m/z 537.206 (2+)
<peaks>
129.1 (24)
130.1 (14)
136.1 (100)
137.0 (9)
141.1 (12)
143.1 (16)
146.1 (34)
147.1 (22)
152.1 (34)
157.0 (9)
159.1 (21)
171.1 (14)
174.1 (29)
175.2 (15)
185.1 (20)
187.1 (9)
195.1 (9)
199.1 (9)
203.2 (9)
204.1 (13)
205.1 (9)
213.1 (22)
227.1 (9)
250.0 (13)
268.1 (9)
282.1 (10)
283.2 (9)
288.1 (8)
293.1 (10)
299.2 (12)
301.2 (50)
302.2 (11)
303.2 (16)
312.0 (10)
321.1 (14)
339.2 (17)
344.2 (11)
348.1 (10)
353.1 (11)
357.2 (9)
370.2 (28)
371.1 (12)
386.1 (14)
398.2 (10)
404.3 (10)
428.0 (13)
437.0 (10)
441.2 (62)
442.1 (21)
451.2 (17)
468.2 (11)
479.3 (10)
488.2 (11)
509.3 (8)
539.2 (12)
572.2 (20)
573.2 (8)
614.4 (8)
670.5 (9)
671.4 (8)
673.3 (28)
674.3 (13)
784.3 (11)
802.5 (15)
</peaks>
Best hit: (ac)-METMAS(ph)PGK - 0.99
PTMs: acetylation on the N-terminus and phosphorylation on S6
Bonds covered: 7 of 8
Species: Mus musculus
Measured neutral mass: 1072.397 Da
Residues whose order the peaks leave open: G8-K9
Peak identities: a1 (146.1), b1 (174.1), y2 (204.1), y3 (301.2), b2 (303.2), y4-H3PO4 (370.2), b3-H2O or y7++ (386.1), b3 (404.3), y5-H3PO4 (441.2), y5-H3PO4 M+1 (442.1), y4 (468.2), y5 (539.2), y6-H3PO4 (572.2), y6-H3PO4 M+1 (573.2), y6 (670.5), y7-H3PO4 (673.3), y7-H3PO4 M+1 (674.3), y8-H3PO4 (802.5)

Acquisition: The sample was prepared from Mus musculus. Note that the instrument was Orbitrap Fusion Lumos. Fragment m/z values are accurate only to about 0.5.